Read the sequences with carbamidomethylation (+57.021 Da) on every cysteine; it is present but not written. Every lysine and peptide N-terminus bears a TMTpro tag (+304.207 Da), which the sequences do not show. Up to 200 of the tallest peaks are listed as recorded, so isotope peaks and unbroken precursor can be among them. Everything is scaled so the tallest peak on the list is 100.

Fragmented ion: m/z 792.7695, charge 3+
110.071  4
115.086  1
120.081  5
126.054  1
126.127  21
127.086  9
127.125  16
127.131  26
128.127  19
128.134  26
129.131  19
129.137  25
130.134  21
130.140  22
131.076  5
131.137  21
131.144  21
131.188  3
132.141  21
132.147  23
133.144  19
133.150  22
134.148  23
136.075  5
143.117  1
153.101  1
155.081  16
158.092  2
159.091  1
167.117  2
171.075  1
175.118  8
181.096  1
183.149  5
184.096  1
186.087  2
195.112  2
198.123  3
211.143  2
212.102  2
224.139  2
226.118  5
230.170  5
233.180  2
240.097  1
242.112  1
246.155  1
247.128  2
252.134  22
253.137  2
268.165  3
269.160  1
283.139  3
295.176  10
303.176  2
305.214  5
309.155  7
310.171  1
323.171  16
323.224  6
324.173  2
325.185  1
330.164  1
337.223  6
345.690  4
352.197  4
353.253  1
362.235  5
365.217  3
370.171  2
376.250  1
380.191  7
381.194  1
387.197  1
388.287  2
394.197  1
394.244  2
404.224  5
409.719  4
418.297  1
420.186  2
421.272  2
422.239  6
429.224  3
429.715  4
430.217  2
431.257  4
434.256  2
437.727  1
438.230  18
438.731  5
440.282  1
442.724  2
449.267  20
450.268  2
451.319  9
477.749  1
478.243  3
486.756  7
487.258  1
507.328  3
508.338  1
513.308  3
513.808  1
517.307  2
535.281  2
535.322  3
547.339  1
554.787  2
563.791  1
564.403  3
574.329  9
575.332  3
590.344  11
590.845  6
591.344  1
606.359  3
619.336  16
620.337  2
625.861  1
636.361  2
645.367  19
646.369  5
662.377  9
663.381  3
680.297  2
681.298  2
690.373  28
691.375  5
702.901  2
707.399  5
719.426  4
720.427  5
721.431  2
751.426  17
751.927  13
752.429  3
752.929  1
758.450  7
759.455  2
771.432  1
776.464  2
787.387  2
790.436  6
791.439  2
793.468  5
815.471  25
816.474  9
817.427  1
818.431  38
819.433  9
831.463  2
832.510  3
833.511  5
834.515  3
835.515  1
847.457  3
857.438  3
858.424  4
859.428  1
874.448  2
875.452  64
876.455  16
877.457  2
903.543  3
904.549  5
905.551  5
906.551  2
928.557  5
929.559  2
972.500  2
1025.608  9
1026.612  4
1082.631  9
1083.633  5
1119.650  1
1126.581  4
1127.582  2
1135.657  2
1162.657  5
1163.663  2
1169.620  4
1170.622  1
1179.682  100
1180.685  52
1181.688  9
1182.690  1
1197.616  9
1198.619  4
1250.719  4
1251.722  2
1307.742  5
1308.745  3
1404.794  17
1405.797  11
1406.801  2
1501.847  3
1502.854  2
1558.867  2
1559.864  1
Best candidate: GSP[Oxidation]GAQGPPGAPGPLGIAGITGAR
Confidence: 75%
Next best: none of these (25%)
Neutral mass: 2375.287 Da
Labelled peaks: tag reporter (126.127), int. GP-CO (127.086), tag reporter (127.125), tag reporter (127.131), tag reporter (128.127), tag reporter (128.134), tag reporter (129.131), tag reporter (129.137), tag reporter (130.134), tag reporter (130.140), tag reporter (131.137), tag reporter (131.144), tag reporter (132.141), tag reporter (132.147), tag reporter (133.144), tag reporter (133.150), tag reporter (134.148), int. GP (155.081), y1-NH3 (158.092), int. PP-CO (167.117), int. P[Oxidation]G (171.075), y1 (175.118), int. PL-CO (183.149), int. QG (186.087), int. PP (195.112), int. PL (211.143), int. PGA (226.118), int. P[Oxidation]GA (242.112), y2 (246.155), int. GPP (252.134), int. GPP isotope (253.137), int. GPL (268.165), int. QGP (283.139), y3 (303.176), cleaved tag (305.214), int. GPPG (309.155), int. PPGA (323.171), int. PPGA isotope (324.173), int. GPLG (325.185), b1 (362.235), int. PGPL (365.217), int. P[Oxidation]GAQ (370.171), int. QGPP (380.191), int. QGPP isotope (381.194), y4-NH3 (387.197), y4 (404.224), a2 (421.272), int. PGPLG (422.239), b2-H2O (431.257), b2 (449.267), b2 isotope (450.268), y11^2 (513.308), y11^2 isotope (513.808), y5 (517.307), int. PGPLGI (535.322), y6 (574.329), y6 isotope (575.332), y13^2 (590.344), y13^2 isotope (590.845), a4 (591.344), b4 (619.336), b4 isotope (620.337), y14^2 (625.861), y7 (645.367), y7 isotope (646.369), a5 (662.377), a5 isotope (663.381), b5 (690.373), b5 isotope (691.375), y16^2 (702.901), y17^2 (751.426), y17^2 isotope (751.927), y17^2 2nd isotope (752.429), y17^2 3rd isotope (752.929), y8 (758.450), y8 isotope (759.455), a6 (790.436), a6 isotope (791.439), y9 (815.471), y9 isotope (816.474), b6 (818.431), b6 isotope (819.433), a7 (847.457), b7-H2O (857.438), b7-NH3 (858.424), b7-NH3 isotope (859.428), b7 (875.452), b7 isotope (876.455), b7 2nd isotope (877.457), y10 (928.557), y10 isotope (929.559), b8 (972.500), y11 (1025.608), y11 isotope (1026.612), y12 (1082.631), y12 isotope (1083.633), b10 (1126.581), b10 isotope (1127.582), y13-NH3 (1162.657), y13-NH3 isotope (1163.663), a11 (1169.620), a11 isotope (1170.622), y13 (1179.682), y13 isotope (1180.685), y13 2nd isotope (1181.688), y13 3rd isotope (1182.690), b11 (1197.616), b11 isotope (1198.619), y14 (1250.719), y14 isotope (1251.722), y15 (1307.742), y15 isotope (1308.745), y16 (1404.794), y16 isotope (1405.797), y16 2nd isotope (1406.801), y17 (1501.847), y17 isotope (1502.854), y18 (1558.867), y18 isotope (1559.864)

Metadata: This one is from Homo sapiens. Enzyme used for proteolysis: trypsin. Fragment spectra were generated by HCD and measured on Orbitrap Exploris 480.